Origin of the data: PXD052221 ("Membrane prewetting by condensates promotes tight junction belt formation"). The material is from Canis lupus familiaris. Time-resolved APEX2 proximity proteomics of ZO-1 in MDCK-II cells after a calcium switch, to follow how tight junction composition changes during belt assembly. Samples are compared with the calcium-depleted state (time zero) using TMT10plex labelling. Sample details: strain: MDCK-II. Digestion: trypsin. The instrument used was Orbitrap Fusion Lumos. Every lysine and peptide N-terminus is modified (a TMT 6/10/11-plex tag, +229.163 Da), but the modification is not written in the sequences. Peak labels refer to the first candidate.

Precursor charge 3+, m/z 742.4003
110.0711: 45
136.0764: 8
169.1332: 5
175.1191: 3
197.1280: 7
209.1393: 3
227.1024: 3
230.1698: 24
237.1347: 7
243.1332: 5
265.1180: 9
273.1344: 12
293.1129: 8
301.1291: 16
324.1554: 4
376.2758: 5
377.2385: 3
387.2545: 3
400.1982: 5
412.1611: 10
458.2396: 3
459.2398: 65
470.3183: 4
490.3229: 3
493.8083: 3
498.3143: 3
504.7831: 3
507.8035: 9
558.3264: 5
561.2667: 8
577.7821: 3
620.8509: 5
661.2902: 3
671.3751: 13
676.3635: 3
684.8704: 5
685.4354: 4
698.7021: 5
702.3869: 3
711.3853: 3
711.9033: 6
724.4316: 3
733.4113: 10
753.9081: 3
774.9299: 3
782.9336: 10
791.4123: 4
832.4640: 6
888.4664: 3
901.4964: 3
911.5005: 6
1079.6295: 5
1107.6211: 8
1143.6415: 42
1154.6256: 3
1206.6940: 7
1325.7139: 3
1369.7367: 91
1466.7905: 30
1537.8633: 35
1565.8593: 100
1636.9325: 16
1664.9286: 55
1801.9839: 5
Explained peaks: 110.0711 is imm(H), 136.0764 is imm(Y), 169.1332 is int. PV-CO, 197.1280 is int. PV, 209.1393 is int. VH-CO, 227.1024 is int. EP, 230.1698 is tag ion, 237.1347 is int. VH, 243.1332 is y2-H2O, 265.1180 is int. YE-CO, 273.1344 is int. HY-CO, 293.1129 is int. YE, 301.1291 is int. HY, 324.1554 is int. PEP, 400.1982 is int. VHY, 459.2398 is b3, 507.8035 is b6++, 561.2667 is y4, 620.8509 is b8++, 676.3635 is b9-H2O++, 901.4964 is b13++, 911.5005 is int. PTKEPE, 1143.6415 is b7, 1369.7367 is b9, 1466.7905 is b10, 1537.8633 is a11, 1565.8593 is b11, 1636.9325 is a12, 1664.9286 is b12, 1801.9839 is b13
Peptide: GGDPTKEPEPVVHYEI, high, 99%
Modifications: only the fixed ones
Elemental formula: C95[13C]8H159N21[15N]2O31
Monoisotopic mass: 2224.1781 Da
Matched intensity: 80%
Bond coverage: 9 of 15
Measured neutral mass: 2224.179 Da
Order not shown by the fragments: G1-D3, P4-K6, Y14-I16